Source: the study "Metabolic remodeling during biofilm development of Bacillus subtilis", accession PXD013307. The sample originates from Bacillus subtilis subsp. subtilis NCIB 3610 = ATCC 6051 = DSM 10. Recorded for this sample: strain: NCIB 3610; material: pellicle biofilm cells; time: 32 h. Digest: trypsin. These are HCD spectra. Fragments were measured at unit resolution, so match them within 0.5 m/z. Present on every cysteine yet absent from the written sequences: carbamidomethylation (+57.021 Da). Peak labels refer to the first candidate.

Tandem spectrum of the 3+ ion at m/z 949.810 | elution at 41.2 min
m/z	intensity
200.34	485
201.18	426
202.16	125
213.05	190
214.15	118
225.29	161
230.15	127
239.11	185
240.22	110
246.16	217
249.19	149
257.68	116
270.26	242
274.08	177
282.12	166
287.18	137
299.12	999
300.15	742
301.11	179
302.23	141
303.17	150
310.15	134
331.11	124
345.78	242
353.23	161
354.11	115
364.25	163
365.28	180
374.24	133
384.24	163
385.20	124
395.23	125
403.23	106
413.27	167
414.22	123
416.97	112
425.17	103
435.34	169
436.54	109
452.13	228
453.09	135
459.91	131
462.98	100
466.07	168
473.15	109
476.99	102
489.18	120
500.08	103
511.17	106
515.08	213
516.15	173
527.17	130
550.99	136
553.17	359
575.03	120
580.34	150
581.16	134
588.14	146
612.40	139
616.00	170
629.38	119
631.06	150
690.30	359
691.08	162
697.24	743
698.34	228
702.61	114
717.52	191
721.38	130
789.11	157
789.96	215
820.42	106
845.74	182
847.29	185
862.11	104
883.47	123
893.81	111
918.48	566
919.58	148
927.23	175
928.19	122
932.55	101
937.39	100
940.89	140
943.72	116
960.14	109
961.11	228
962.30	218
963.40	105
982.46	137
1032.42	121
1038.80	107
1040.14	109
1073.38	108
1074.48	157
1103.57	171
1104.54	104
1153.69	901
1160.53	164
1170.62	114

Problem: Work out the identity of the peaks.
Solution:
* 270.26 = b3+
* 303.17 = y2+
* 466.07 = y3+
* 553.17 = y4+
* 690.30 = y5+
* 717.52 = y12++
* 918.48 = y7+
* 919.58 = y7+ 13C
* 961.11 = y17++
* 1103.57 = y19++
* 1160.53 = y9+

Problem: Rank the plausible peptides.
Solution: GIVCIVERPGAVYTGDEIEVHSYQR (confidence 99%)

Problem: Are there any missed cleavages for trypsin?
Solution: Missed sites: 0.